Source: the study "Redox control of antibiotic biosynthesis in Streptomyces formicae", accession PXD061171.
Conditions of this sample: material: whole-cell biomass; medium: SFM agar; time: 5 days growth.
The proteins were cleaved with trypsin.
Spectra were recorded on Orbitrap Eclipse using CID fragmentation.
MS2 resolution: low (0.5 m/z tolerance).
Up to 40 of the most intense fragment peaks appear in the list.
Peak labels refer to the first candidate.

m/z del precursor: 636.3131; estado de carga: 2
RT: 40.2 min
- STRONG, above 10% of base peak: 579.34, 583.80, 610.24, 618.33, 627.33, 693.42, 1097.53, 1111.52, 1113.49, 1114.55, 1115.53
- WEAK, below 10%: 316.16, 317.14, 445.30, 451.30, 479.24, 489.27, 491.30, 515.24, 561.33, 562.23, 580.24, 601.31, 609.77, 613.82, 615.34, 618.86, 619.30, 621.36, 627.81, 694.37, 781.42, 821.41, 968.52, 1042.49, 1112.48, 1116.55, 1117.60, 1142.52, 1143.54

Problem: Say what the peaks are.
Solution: [(451.30, "y3+ +FER"), (579.34, "y4+ +Q"), (781.42, "y6+ +SD"), (491.30, "b2+ +(tmtpro)-GE"), (693.42, "b4+ +SD"), (821.41, "b5+ +Q"), (968.52, "b6+ +F"), (1097.53, "b7+ +E"), (627.33, "precursor-H2O++"), (580.24, "y4+ isotope")]

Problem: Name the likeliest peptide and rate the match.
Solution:
#1 (tmtpro)-GESDQFER | 99%

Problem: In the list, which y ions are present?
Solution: y3, y4 and y6.

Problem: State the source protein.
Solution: Peptidoglycan bound protein (LPXTG motif) (KY5_7238c, A0A291QL68), residues 712 to 719.

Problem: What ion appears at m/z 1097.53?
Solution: m/z: 1097.53 | Ion: b7+ | Description: the first 7 residues (GESDQFE), charge 1+